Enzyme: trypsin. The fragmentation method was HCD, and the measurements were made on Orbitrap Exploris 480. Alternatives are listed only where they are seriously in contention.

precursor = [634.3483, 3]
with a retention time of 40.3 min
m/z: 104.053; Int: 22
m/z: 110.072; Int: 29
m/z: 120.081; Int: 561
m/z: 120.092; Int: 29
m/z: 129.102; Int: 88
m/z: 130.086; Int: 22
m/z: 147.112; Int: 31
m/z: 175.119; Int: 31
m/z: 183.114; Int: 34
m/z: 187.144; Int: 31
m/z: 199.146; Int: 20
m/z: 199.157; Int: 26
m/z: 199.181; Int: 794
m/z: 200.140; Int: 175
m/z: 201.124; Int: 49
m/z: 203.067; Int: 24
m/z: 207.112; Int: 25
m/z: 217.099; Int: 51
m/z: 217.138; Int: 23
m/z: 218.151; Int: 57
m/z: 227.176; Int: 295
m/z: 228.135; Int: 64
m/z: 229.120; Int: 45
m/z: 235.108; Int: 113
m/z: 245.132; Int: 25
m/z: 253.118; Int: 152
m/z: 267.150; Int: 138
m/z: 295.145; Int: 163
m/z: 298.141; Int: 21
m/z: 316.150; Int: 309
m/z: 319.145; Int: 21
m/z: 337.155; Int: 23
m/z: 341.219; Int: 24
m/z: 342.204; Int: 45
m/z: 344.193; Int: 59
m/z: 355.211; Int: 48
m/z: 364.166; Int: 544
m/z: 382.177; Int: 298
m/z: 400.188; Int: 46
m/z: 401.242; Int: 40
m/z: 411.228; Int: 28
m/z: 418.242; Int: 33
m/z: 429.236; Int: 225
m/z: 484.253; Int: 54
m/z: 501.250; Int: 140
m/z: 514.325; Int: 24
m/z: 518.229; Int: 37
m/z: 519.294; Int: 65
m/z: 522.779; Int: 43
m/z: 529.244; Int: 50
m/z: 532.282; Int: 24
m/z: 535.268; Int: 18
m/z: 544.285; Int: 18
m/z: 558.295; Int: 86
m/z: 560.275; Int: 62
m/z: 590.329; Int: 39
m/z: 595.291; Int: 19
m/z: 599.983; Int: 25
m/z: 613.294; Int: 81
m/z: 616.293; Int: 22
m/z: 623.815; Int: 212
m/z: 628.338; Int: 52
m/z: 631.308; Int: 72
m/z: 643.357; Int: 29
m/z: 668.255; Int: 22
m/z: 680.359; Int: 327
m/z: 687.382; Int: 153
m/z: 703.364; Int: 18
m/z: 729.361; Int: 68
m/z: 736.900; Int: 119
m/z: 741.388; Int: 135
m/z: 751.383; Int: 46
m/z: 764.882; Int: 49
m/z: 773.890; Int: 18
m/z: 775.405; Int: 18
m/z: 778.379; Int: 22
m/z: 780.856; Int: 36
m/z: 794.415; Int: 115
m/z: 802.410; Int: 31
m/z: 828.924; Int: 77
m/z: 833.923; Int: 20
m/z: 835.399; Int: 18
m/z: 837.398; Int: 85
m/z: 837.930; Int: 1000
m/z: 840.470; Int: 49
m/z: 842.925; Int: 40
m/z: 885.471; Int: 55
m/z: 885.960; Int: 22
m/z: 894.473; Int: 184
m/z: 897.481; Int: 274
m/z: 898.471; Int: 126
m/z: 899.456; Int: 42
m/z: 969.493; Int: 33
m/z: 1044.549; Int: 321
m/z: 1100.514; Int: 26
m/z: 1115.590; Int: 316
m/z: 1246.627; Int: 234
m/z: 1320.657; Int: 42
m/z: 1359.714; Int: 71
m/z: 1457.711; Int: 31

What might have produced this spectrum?
LLSDILMAFGVKEEHAK (99%)

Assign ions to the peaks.
104.053: Imm-M; 110.072: Imm-H; 120.081: Imm-F; 129.102: y1-18; 130.086: y1-17; 147.112: y1; 199.181: a2; 200.140: y2-18; 201.124: y2-17; 203.067: internal-SD; 217.138: internal-LM-28; 218.151: y2; 227.176: b2; 229.120: internal-DI; 245.132: internal-LM; 298.141: internal-LSD-18; 316.150: internal-LSD; 342.204: internal-DIL; 355.211: y3; 401.242: a4; 411.228: b4-18; 429.236: b4; 484.253: y4; 522.779: y9(2+); 558.295: y10(2+); 595.291: y5-18; 613.294: y5; 623.815: y11(2+); 628.338: precursor-18(3+); 680.359: y12(2+); 736.900: y13(2+); 741.388: y6; 794.415: y14(2+); 828.924: y15-18(2+); 833.923: b15-17(2+); 837.930: y15(2+); 885.471: y16-18(2+); 885.960: y16-17(2+); 894.473: y16(2+); 897.481: y8; 1044.549: y9; 1115.590: y10; 1246.627: y11; 1359.714: y12

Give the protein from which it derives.
L-sulfolactate dehydrogenase/(S)-hydroxyglutaric acid dehydrogenase (comC, Q6LY58, Methanococcus maripaludis), residues 13 to 29.

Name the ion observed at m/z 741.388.
The m/z 741.388 peak is y6, meaning the last 6 residues (KEEHAK), charge 1+.

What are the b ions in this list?
b2 and b4.

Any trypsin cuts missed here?
1 left uncut: after K12.